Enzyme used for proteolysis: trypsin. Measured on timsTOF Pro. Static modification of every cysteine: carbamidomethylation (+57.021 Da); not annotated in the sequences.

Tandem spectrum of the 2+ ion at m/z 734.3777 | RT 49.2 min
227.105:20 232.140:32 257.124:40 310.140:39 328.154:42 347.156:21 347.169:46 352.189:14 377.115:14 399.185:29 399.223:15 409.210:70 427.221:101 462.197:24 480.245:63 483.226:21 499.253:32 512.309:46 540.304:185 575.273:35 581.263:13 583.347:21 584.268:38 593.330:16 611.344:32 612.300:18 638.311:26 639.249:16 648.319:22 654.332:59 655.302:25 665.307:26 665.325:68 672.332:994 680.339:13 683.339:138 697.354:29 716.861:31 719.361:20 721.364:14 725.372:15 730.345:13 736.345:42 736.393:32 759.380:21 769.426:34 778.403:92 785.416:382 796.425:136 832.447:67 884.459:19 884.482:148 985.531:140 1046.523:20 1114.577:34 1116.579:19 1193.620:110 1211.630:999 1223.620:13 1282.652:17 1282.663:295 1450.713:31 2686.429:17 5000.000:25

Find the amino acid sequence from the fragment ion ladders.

Precursor m/z 734.3777 at 2+ works out to 1466.741 Da neutral mass.

Beginning at water plus a proton (19.018), read the y ions from the C-terminus:
y2 232.140: +213.122 = a gap that could be G + R, or N + V
y3 347.169: +115.029 = D
y4 462.197: +115.028 = D
y5 575.273: +113.076 = L/I
y6 672.332: +97.059 = P
y7 785.416: +113.084 = L/I
y8 884.482: +99.066 = V
y9 985.531: +101.049 = T
y10 1114.577: +129.046 = E
y11 1211.630: +97.053 = P
y12 1282.663: +71.033 = A
Whole peptide (MH+) minus the last y ion: 185.09 = a gap that could be A + N, or G + Q

b ladder, read from the N-terminal end, beginning with a proton (1.007):
b(n) 257.124: +256.117 = possibly Q + Q
b(n) 483.226: +226.102 = a gap that could be E + P
b(n) 584.268: +101.042 = T
b(n) 683.339: +99.071 = V
b(n) 796.425: +113.086 = L/I

Reading, N- to C-terminus: {185.09}APETVLPLDD{213.122} (unresolved stretches are given as masses). Any L could be I.

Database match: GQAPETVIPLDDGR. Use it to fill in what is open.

185.09: GQ, 185.080 by calculation
213.122: GR, 213.123 by calculation
The peptide's calculated mass is 1466.737 Da.

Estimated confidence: near certain
What each peak is: 227.105 internal PE | 232.140 y(2) | 257.124 b(3) | 310.140 internal PET-H2O | 328.154 internal PET | 347.169 y(3) | 399.185 internal APET | 427.221 internal PETV | 462.197 y(4) | 483.226 b(5) | 540.304 internal PETVI | 575.273 y(5) | 584.268 b(6) | 654.332 y(6)-H2O | 655.302 y(6)-NH3 | 665.325 b(7)-H2O | 672.332 y(6) | 683.339 b(7) | 697.354 y(13)-NH3^2 | 725.372 prec-H2O^2 | 778.403 b(8)-H2O | 785.416 y(7) | 796.425 b(8) | 884.482 y(8) | 985.531 y(9) | 1114.577 y(10) | 1193.620 y(11)-H2O | 1211.630 y(11) | 1282.663 y(12)